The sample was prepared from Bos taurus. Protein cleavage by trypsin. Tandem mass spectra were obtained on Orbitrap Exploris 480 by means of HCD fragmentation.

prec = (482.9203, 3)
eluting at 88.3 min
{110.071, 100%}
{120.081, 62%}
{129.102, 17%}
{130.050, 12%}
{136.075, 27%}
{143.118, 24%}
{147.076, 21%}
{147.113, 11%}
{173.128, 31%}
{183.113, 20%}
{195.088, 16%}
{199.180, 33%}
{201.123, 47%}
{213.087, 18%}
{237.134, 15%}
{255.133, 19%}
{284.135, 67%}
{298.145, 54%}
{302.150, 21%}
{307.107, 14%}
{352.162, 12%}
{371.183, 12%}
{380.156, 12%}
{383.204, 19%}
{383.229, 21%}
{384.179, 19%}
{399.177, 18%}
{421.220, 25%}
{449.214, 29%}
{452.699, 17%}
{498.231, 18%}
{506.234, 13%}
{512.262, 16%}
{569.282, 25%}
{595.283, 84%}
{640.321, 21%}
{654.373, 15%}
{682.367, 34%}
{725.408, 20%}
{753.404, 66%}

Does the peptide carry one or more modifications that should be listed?
Modifications to report: none.

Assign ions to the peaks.
y2 (147.076); y3 (284.135); y4 (383.204); y5 (498.231); y6 (595.283); y6++ (298.145); b4 (399.177); b5 (512.262); b6 (569.282); b7 (682.367); b8 (753.404); a4 (371.183); a7 (654.373); a8 (725.408); internal GH (195.088); internal PD (213.087); internal VH (237.134); internal DVH (352.162); internal PDVH (449.214); internal PDVHG (506.234); H immonium (110.071); F immonium (120.081)

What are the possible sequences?
GFGHIGIAVPDVHGA
Reliability: secure

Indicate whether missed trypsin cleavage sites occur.
No, none.

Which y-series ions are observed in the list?
y2, y3, y4, y5 and y6.

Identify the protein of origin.
Lactoylglutathione lyase (LOC101905254, A0A3Q1LS06), residues 124 to 138; the same sequence is also encoded elsewhere (other genes: 1).

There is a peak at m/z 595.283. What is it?
m/z 595.283, ion y6, the last 6 residues (PDVHGA), charge 1+.